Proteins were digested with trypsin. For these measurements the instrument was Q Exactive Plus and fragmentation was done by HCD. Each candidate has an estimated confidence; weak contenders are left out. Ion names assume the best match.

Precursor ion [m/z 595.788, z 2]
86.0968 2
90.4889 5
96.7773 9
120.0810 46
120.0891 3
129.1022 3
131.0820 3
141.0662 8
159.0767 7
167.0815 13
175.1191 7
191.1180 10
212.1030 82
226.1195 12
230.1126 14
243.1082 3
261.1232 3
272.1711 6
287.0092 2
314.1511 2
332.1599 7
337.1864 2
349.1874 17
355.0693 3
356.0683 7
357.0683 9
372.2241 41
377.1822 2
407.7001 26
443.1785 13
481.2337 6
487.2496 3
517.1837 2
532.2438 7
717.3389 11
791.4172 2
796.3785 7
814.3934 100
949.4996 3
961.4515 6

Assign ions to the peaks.
y7 (814.39) | b3-18 (212.10) | immonium F (120.08) | y3 (372.22) | y7^2 (407.70) | a4 (349.19) | b3 (230.11) | int. PTED (443.18) | int. PQ (226.12) | y6 (717.34) | b2-18 (141.07) | b2 (159.08) | y7-18 (796.38) | y8^2 (481.23) | y8 (961.45) | y4 (487.25) | a2 (131.08) | y1-18 (129.10) | b4 (377.18)

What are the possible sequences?
ASAFPTEDPQK
Assignment confidence: 99%
Other candidates: none close

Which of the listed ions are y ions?
y3, y4, y6, y7 and y8.